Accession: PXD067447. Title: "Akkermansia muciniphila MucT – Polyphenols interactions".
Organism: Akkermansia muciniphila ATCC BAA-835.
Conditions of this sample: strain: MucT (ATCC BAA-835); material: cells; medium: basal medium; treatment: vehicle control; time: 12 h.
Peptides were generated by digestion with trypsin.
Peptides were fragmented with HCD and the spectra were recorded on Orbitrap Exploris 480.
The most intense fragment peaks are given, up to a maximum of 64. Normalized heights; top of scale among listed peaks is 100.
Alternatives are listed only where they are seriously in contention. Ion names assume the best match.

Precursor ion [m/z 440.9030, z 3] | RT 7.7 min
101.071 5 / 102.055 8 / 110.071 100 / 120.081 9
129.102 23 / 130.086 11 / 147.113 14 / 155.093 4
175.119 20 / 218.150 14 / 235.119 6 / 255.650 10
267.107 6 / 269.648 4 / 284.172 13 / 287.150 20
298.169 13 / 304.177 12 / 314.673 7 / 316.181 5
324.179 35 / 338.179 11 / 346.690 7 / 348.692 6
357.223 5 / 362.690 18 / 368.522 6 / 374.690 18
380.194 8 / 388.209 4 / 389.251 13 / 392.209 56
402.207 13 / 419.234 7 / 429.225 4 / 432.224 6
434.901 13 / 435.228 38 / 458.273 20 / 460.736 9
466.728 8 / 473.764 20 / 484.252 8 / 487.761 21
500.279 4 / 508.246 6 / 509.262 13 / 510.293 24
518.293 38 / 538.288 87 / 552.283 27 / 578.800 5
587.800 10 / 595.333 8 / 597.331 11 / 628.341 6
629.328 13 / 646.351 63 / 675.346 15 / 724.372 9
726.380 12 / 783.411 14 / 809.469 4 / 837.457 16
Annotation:
y1: 147.113
y2: 218.150
y4: 484.252
y5: 597.331
y6: 726.380
y7++: 432.224
b3: 357.223
b4: 458.273
b5: 595.333
b5++: 298.169
b6: 724.372
b6++: 362.690
b7: 837.457
b7++: 419.234
b8++: 487.761
b9++: 552.283
b10++: 587.800
y1-H2O: 129.102
y1-NH3: 130.086
b10-H2O++: 578.800
p-H2O+++: 434.901
p-NH3+++: 435.228
int. HEL: 380.194
immonium E: 102.055
immonium H: 110.071
Best candidate: RSITHELHEAK
Est. probability: 90%
Could also be: nothing close
Molecular formula: C56H93N19O18 | Share of listed intensity explained: 41% | Cleavages seen: 8 of 10 | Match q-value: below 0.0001 | Organism: Akkermansia muciniphila | Measured neutral mass: 1319.687 Da | Order taken from the database: R1-I3